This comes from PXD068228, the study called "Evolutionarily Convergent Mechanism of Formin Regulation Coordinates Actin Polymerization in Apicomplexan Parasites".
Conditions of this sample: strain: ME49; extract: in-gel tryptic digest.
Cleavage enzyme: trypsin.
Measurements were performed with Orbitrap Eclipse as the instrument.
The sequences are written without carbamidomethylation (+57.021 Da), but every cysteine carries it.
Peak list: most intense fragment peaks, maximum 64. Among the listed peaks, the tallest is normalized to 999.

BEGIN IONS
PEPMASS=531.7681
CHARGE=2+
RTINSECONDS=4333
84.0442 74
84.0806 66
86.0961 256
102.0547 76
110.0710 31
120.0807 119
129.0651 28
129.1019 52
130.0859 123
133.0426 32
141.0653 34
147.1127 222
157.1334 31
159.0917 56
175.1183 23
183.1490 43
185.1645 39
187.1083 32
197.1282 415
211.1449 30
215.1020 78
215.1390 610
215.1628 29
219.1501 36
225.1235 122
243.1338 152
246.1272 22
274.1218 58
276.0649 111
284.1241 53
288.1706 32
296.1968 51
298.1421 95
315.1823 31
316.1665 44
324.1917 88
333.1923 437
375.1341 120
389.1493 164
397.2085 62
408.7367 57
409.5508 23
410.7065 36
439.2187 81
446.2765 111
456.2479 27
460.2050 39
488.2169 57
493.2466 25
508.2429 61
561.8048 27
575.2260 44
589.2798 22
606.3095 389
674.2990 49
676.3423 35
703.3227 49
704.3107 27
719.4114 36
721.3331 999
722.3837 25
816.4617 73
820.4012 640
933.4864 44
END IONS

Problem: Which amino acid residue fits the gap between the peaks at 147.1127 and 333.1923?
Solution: Observed 186.0796, residue mass 186.0793, matched to tryptophan (W).

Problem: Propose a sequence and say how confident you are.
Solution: ELVDCLWK, probability 0.99

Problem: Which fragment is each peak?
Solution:
y1+: 147.1127
y2+: 333.1923
y3+: 446.2765
y4+: 606.3095
y5+: 721.3331
y6+: 820.4012
y6++: 410.7065
y7+: 933.4864
b2+: 243.1338
y1-H2O+: 129.1019
y1-NH3+: 130.0859
y2-H2O+: 315.1823
y2-NH3+: 316.1665
y4-NH3+: 589.2798
y5-H2O+: 703.3227
y5-NH3+: 704.3107
b2-H2O+: 225.1235
b3-H2O+: 324.1917
b4-H2O+: 439.2187
a1+: 102.0547
a2+: 215.1390
int. VD-CO: 187.1083
int. VD: 215.1020
int. CL-CO: 246.1272
int. CL: 274.1218
int. DC: 276.0649
int. VDC: 375.1341
int. DCL: 389.1493
int. CLW: 460.2050
int. LVDC: 488.2169
int. DCLW: 575.2260
E-H2O immonium: 84.0442
K-NH3 immonium: 84.0806
L/I immonium: 86.0961
C(cam) immonium: 133.0426
W immonium: 159.0917

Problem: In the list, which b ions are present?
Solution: b2.

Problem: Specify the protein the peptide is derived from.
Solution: Uncharacterized protein (TGME49_231410, A0A125YYF7), residues 175 to 182.

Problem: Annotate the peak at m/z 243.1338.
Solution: Ion: b2+. m/z: 243.1338. Corresponds to the first 2 residues (EL), charge 1+.